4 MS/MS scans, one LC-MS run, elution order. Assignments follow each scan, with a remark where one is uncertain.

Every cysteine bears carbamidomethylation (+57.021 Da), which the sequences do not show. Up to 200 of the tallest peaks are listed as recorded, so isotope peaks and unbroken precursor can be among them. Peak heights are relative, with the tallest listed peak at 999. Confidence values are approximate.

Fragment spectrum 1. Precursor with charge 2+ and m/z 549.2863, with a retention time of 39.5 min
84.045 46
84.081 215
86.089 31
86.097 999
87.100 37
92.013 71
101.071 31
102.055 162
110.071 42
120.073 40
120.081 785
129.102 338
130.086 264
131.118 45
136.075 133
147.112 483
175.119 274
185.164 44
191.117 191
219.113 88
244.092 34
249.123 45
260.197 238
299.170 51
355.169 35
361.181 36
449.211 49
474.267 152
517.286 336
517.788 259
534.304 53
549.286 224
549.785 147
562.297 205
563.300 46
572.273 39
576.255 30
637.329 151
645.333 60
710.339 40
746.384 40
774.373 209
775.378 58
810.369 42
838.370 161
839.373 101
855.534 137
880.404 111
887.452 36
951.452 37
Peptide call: no reliable match

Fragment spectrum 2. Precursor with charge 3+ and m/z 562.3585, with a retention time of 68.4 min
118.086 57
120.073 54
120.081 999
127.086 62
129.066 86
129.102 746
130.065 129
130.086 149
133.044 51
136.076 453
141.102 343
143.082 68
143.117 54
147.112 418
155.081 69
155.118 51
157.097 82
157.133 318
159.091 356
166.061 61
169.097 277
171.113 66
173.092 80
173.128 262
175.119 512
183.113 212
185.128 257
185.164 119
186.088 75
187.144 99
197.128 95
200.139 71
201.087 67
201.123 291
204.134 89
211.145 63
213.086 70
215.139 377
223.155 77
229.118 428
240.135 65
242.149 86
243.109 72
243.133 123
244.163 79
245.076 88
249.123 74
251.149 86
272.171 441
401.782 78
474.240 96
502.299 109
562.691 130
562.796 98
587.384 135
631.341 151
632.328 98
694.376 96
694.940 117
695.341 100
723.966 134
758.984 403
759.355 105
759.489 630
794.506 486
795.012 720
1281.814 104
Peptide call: not identified

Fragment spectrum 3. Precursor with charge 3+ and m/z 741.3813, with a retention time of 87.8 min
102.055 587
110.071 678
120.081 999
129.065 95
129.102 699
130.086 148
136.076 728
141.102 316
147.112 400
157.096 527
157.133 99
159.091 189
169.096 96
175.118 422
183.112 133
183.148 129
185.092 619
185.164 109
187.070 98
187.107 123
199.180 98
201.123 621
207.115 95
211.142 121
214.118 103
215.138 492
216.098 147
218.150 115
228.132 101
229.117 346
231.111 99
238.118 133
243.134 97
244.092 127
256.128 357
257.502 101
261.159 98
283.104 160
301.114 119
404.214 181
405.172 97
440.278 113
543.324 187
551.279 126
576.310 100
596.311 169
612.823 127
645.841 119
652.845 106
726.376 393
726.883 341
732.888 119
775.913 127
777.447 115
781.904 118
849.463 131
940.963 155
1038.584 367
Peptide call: unassigned

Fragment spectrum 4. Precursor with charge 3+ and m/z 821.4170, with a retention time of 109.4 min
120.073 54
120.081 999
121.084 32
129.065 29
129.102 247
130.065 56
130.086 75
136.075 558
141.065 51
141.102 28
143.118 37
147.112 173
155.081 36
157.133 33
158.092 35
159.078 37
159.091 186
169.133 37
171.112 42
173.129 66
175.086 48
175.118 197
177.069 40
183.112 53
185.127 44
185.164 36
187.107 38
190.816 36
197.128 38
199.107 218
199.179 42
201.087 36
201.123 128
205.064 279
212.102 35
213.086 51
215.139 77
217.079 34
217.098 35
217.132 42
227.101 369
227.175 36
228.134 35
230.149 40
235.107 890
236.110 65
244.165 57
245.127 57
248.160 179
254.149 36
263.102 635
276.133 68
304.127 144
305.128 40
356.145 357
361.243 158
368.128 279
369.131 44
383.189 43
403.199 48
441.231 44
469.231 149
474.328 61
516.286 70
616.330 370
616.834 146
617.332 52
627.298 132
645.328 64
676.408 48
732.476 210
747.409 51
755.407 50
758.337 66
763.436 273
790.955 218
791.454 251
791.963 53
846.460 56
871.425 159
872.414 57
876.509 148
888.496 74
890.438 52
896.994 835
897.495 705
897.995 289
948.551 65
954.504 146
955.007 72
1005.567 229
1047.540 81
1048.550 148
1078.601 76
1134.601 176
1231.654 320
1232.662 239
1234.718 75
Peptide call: unidentified
Seems to contain ions of: DFFPEEISAMILTK (2+, m/z 820.92): 147.11: y1; 248.16: y2; 263.10: b2; 361.24: y3; 474.33: y4; 676.41: y6; 763.44: y7; 1005.57: y9; 1134.60: y10; 1231.65: y11

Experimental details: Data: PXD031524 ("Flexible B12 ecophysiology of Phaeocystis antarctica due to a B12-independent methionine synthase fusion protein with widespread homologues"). The sample under study is from Phaeocystis antarctica. The protease used was trypsin. Spectrometer: Q Exactive.